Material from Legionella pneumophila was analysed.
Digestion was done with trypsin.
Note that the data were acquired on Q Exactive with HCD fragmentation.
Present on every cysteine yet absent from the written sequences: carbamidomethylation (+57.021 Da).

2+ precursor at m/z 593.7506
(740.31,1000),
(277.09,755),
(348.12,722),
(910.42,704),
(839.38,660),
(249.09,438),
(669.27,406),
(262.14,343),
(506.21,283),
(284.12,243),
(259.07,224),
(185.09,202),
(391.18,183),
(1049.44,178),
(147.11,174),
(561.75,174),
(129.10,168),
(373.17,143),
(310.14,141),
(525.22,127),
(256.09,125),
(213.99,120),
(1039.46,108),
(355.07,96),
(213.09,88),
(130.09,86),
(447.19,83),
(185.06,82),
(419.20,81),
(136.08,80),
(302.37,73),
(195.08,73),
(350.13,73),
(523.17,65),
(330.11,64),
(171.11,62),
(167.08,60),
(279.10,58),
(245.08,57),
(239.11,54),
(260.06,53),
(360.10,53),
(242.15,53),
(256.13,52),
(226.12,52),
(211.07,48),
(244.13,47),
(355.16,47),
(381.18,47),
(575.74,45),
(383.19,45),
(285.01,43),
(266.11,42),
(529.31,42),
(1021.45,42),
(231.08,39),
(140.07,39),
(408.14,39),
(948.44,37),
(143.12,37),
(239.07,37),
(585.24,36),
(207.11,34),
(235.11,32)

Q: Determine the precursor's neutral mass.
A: Computed: 1185.487 Da. Method: (m/z − 1.00728) × 2.

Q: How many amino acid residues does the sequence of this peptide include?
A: 10 amino acid residues.

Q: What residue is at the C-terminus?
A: Lysine, i.e. K.

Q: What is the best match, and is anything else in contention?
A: {"M(ox)EAVAYDEDK": "99%"}

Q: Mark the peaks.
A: 147.11 -> y1 +K, 262.14 -> y2 +D, 391.18 -> y3 +E, 506.21 -> y4 +D, 669.27 -> y5 +Y, 740.31 -> y6 +A, 839.38 -> y7 +V, 910.42 -> y8 +A, 1039.46 -> y9 +E, 277.09 -> b2 +M(ox)E, 348.12 -> b3 +A, 447.19 -> b4 +V, 129.10 -> y1-H2O, 130.09 -> y1-NH3, 244.13 -> y2-H2O, 373.17 -> y3-H2O, 1021.45 -> y9-H2O, 213.09 -> b2-CH4SO, 259.07 -> b2-H2O, 284.12 -> b3-CH4SO, 330.11 -> b3-H2O, 383.19 -> b4-CH4SO, 249.09 -> a2, 419.20 -> a4, 561.75 -> precursor-CH4SO++, 585.24 -> precursor-NH3++, 143.12 -> int. AV-CO, 171.11 -> int. AV, 207.11 -> int. AY-CO, 235.11 -> int. AY, 242.15 -> int. AVA, 245.08 -> int. DE, 279.10 -> int. YD, 350.13 -> int. AYD, 360.10 -> int. DED, 408.14 -> int. YDE, 523.17 -> int. YDED, 136.08 -> imm Y

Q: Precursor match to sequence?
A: Error +0.6 ppm vs. calculated m/z 593.7503.

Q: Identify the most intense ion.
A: m/z 740.31 is identified as y6, representing the last 6 residues (AYDEDK), charge 1+.

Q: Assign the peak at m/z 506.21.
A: That's y4 at m/z 506.21, in other words the last 4 residues (DEDK), charge 1+.

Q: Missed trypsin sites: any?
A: No missed cleavages.